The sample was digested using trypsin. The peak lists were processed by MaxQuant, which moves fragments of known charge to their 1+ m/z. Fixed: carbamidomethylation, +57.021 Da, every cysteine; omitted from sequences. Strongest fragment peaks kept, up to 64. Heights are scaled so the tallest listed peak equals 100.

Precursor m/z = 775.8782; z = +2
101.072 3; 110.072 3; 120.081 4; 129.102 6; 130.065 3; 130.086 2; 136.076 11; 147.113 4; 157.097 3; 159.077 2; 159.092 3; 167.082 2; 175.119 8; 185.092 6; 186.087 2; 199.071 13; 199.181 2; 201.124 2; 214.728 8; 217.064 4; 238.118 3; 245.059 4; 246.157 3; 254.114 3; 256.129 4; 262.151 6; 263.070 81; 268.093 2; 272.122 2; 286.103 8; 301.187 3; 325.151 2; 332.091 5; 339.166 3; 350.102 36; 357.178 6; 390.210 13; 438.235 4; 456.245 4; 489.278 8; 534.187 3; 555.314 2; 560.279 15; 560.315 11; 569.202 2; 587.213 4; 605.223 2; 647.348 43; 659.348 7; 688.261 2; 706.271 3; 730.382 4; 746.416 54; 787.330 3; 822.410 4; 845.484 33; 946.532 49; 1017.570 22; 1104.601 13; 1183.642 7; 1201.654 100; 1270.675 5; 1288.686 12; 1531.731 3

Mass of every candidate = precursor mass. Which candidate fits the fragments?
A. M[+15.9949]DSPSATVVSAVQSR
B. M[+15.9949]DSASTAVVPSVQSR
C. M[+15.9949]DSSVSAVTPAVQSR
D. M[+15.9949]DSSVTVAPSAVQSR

Result: A, M[+15.9949]DSPSATVVSAVQSR.

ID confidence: 0.99
Identified fragments: [(101.07, "immonium Q"), (157.10, "int SP-28"), (159.08, "int SA"), (167.08, "int SP-18"), (175.12, "y(1)"), (185.09, "int SP"), (199.07, "b(2)-64"), (201.12, "int TV"), (238.12, "int PSA-18"), (245.06, "b(2)-18"), (254.11, "int SPS-18"), (256.13, "int PSA"), (262.15, "y(2)"), (263.07, "b(2)"), (272.12, "int SPS"), (286.10, "b(3)-64"), (332.09, "b(3)-18"), (350.10, "b(3)"), (357.18, "int PSAT"), (390.21, "y(3)"), (456.25, "int PSATV"), (489.28, "y(4)"), (534.19, "b(5)"), (555.31, "int PSATVV"), (560.32, "y(5)"), (587.21, "b(6)-18"), (605.22, "b(6)"), (647.35, "y(6)"), (688.26, "b(7)-18"), (706.27, "b(7)"), (746.42, "y(7)"), (787.33, "b(8)-18"), (845.48, "y(8)"), (946.53, "y(9)"), (1017.57, "y(10)"), (1104.60, "y(11)"), (1183.64, "y(12)-18"), (1201.65, "y(12)"), (1270.68, "y(13)-18"), (1288.69, "y(13)")]